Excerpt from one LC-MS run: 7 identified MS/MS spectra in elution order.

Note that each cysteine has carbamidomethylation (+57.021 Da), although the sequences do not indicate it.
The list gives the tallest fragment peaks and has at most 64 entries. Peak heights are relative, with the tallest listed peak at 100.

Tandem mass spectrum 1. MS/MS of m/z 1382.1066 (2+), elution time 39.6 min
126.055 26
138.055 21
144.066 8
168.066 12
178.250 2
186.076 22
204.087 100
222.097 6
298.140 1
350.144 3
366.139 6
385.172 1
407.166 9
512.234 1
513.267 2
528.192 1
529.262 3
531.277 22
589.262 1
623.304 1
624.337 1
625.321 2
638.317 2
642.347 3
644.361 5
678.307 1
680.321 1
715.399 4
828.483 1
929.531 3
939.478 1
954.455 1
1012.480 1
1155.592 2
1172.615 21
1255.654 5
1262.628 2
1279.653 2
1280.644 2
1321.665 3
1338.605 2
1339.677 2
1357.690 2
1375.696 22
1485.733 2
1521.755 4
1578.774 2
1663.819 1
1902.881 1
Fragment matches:
138.055 → ox HexNAc fragment
144.066 → ox HexNAc fragment
168.066 → ox HexNAc-2H2O
186.076 → ox HexNAc-H2O
204.087 → ox HexNAc
298.140 → internal-PAE
366.139 → ox HexHexNAc
385.172 → internal-PAES
512.234 → b5-NH3
513.267 → y5-H2O
528.192 → ox Hex2HexNAc
529.262 → b5
531.277 → y5
624.337 → b6-H2O
625.321 → b6-NH3
642.347 → b6
644.361 → y6
715.399 → y7
828.483 → y8
929.531 → y9
939.478 → b9
1172.615 → Y0
1375.696 → Y1
1521.755 → Y1+Fuc
1578.774 → Y2
1902.881 → Y4
Call: NETLALPAESK carrying about 1591 Da of N-glycan of unsettled composition 90%

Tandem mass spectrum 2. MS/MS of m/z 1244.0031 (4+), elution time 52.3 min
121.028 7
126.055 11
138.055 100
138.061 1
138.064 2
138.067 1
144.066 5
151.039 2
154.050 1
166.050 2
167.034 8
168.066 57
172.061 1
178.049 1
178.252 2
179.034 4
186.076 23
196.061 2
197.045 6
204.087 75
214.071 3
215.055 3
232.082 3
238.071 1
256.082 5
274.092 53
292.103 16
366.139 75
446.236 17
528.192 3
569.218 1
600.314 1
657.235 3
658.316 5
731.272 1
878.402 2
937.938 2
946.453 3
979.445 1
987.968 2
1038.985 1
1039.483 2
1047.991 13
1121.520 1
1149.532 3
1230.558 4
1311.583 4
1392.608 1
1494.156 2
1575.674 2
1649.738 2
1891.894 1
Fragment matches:
138.055 → ox HexNAc fragment
144.066 → ox HexNAc fragment
168.066 → ox HexNAc-2H2O
186.076 → ox HexNAc-H2O
204.087 → ox HexNAc
274.092 → ox NeuAc-H2O
292.103 → ox NeuAc
366.139 → ox HexHexNAc
446.236 → y4
528.192 → ox Hex2HexNAc
600.314 → b5
657.235 → ox HexHexNAcNeuAc
658.316 → y6
878.402 → y8
946.453 → Y0++
979.445 → y9
1047.991 → Y1++
1149.532 → Y2++
1230.558 → Y3++
1311.583 → Y4++
1392.608 → Y5++
1891.894 → Y0
Call: TVYVHANQTGYPDPSSR plus an N-glycan near 3081 Da; its composition is open 90%

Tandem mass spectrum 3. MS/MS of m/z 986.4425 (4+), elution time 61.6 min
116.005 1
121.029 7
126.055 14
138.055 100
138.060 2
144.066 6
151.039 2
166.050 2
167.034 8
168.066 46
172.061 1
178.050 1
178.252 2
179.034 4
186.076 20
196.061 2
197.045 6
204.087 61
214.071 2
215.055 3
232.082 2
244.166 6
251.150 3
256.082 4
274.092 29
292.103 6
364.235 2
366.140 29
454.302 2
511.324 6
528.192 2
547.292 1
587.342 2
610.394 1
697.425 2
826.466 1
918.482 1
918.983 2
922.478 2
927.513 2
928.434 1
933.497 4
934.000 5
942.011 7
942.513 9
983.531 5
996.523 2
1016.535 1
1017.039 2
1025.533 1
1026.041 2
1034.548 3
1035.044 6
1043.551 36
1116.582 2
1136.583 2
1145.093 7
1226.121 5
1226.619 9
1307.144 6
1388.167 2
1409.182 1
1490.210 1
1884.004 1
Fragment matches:
138.055 → ox HexNAc fragment
144.066 → ox HexNAc fragment
168.066 → ox HexNAc-2H2O
186.076 → ox HexNAc-H2O
204.087 → ox HexNAc
244.166 → y2
251.150 → b2
274.092 → ox NeuAc-H2O
292.103 → ox NeuAc
364.235 → b3
366.140 → ox HexHexNAc
454.302 → y4
511.324 → y5
528.192 → ox Hex2HexNAc
547.292 → b15+++
610.394 → y6
697.425 → y7
826.466 → y8
927.513 → y9
942.011 → Y0++
942.513 → Y0++ 13C
1043.551 → Y1++
1116.582 → Y1+Fuc++
1145.093 → Y2++
1226.121 → Y3++
1226.619 → Y3++ 13C
1307.144 → Y4++
1388.167 → Y5++
Call: LHINHNN(HexNAc4Hex5Fuc1NeuAc1)LTESVGPLPK 90%

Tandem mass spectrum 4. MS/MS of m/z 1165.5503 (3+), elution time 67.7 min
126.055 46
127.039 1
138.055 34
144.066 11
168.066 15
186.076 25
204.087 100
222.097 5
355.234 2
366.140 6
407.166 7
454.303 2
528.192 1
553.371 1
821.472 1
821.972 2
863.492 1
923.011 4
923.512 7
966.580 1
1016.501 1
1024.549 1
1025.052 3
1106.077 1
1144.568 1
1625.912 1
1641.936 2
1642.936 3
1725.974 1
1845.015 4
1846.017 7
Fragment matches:
138.055 → ox HexNAc fragment
144.066 → ox HexNAc fragment
168.066 → ox HexNAc-2H2O
186.076 → ox HexNAc-H2O
204.087 → ox HexNAc
355.234 → b3
366.140 → ox HexHexNAc
454.303 → b4
528.192 → ox Hex2HexNAc
553.371 → b5
821.472 → Y0++
821.972 → Y0++ 13C
923.011 → Y1++
923.512 → Y1++ 13C
966.580 → b8
1024.549 → Y2++
1641.936 → Y0
1642.936 → Y0 13C
1845.015 → Y1
1846.017 → Y1 13C
Call: LLQVVYLHSNNITK plus an N-glycan near 1851 Da; its composition is open, taking the precursor as the M+2 isotope peak 90%

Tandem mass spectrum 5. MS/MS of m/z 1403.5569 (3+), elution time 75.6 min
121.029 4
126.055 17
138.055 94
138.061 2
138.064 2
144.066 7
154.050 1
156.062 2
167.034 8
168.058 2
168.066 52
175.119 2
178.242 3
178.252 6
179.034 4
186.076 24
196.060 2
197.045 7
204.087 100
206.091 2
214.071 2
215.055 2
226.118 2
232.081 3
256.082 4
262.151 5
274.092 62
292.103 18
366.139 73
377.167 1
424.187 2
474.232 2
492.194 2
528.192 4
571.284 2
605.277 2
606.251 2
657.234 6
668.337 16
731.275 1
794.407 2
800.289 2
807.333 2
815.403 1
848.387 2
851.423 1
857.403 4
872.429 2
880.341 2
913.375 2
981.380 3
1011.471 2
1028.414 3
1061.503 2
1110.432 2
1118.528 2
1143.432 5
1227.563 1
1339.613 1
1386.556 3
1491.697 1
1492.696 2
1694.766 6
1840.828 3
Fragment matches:
138.055 → ox HexNAc fragment
144.066 → ox HexNAc fragment
168.066 → ox HexNAc-2H2O
175.119 → y1
186.076 → ox HexNAc-H2O
204.087 → ox HexNAc
262.151 → y2
274.092 → ox NeuAc-H2O
292.103 → ox NeuAc
366.139 → ox HexHexNAc
474.232 → y4
528.192 → ox Hex2HexNAc
571.284 → y5
657.234 → ox HexHexNAcNeuAc
668.337 → y6
807.333 → b7-NH3
815.403 → y7
872.429 → y8
1491.697 → Y0
1492.696 → Y0 13C
1694.766 → Y1
1840.828 → Y1+Fuc
Call: FEN(HexNAc5Hex6Fuc1NeuAc2)QTGFPPPDSR isolated at M+1 90%

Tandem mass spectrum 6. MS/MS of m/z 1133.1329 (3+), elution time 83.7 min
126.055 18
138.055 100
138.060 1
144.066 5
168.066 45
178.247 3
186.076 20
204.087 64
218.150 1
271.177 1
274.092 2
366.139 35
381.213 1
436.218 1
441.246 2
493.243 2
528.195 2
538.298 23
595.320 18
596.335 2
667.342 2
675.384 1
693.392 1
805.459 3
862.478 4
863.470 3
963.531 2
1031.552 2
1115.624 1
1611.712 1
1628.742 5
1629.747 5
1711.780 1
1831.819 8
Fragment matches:
138.055 → ox HexNAc fragment
144.066 → ox HexNAc fragment
168.066 → ox HexNAc-2H2O
186.076 → ox HexNAc-H2O
204.087 → ox HexNAc
218.150 → y2
366.139 → ox HexHexNAc
381.213 → y3
528.195 → ox Hex2HexNAc
667.342 → y6
1628.742 → Y0
1629.747 → Y0 13C
1831.819 → Y1
Call: VDLEDFENNTAYAK with an N-glycan of about 1769 Da, composition not settled 90%

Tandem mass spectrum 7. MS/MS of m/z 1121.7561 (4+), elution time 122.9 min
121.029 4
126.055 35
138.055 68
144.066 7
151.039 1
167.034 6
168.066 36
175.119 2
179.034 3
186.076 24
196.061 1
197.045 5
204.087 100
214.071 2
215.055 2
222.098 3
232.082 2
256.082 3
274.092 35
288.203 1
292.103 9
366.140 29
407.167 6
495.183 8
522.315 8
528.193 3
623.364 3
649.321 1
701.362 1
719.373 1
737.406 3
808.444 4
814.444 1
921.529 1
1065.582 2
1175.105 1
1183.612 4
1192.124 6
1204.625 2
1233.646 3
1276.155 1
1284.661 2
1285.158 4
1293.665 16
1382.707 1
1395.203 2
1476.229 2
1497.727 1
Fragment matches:
138.055 → ox HexNAc fragment
144.066 → ox HexNAc fragment
168.066 → ox HexNAc-2H2O
175.119 → y1
186.076 → ox HexNAc-H2O
204.087 → ox HexNAc
274.092 → ox NeuAc-H2O
288.203 → y2
292.103 → ox NeuAc
366.140 → ox HexHexNAc
522.315 → y4
528.193 → ox Hex2HexNAc
623.364 → y5
701.362 → b7-H2O
719.373 → b7
737.406 → y6
808.444 → y7
814.444 → b8-H2O
921.529 → y8
1065.582 → y10
1192.124 → Y0++
1204.625 → b12
1293.665 → Y1++
1395.203 → Y2++
1476.229 → Y3++
Call: LGLSFNSISAVDNGSLANTPHLR with an N-glycan of about 2101 Da, composition not settled 90%

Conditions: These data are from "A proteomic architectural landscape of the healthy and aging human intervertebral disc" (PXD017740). The specimen is from Homo sapiens. Recorded for this sample: material: intervertebral disc; extract: 4M guanidine hydrochloride extract, tryptic peptides; fraction: high pH reversed-phase fraction 2. Digestion protease: trypsin. Spectra from Orbitrap Fusion Lumos, fragmentation method HCD.